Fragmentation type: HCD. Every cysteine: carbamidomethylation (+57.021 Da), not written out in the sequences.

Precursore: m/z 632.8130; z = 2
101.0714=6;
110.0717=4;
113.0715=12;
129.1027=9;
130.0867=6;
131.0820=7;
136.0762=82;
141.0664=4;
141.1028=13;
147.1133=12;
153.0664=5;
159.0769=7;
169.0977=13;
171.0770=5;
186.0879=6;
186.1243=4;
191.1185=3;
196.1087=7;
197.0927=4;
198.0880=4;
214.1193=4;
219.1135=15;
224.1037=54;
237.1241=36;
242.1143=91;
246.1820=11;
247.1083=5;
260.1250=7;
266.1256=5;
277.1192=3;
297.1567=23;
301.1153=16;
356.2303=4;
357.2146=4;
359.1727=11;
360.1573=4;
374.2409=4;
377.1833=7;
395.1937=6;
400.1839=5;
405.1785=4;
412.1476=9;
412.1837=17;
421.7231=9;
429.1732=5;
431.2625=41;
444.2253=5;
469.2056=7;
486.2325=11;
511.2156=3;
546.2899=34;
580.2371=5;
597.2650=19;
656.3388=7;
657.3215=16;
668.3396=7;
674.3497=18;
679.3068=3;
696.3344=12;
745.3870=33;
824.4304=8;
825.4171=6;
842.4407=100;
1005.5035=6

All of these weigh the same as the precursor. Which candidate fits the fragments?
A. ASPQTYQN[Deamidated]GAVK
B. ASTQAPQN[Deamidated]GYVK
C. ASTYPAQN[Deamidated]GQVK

ASTYPAQN[Deamidated]GQVK, listed as C.

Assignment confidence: firm, 99%
Peaks accounted for:
y8	842.4407
b3-H2O	242.1143
Y immonium	136.0762
y4	431.2625
y5	546.2899
y7	745.3870
int(PAQ)	297.1567
int(PAQN[Deamidated]GQ)	597.2650
y6	674.3497
int(PAQN[Deamidated])	412.1837
y6-NH3	657.3215
int(QN[Deamidated]G)	301.1153
int(PA)	169.0977
int(PA-CO)	141.1028
y1	147.1133
y2	246.1820
y8^2+	421.7231
y1-H2O	129.1027
a2	131.0820
b2	159.0769
b3	260.1250
int(PAQN[Deamidated]G)	469.2056
Q immonium	101.0714
y1-NH3	130.0867
y9	1005.5035
int(GQ)	186.0879
y8-NH3	825.4171
int(N[Deamidated]GQV)	400.1839
int(QN[Deamidated]GQ)	429.1732
y3	374.2409
b2-H2O	141.0664
b4-H2O	405.1785
y3-NH3	357.2146
y3-H2O	356.2303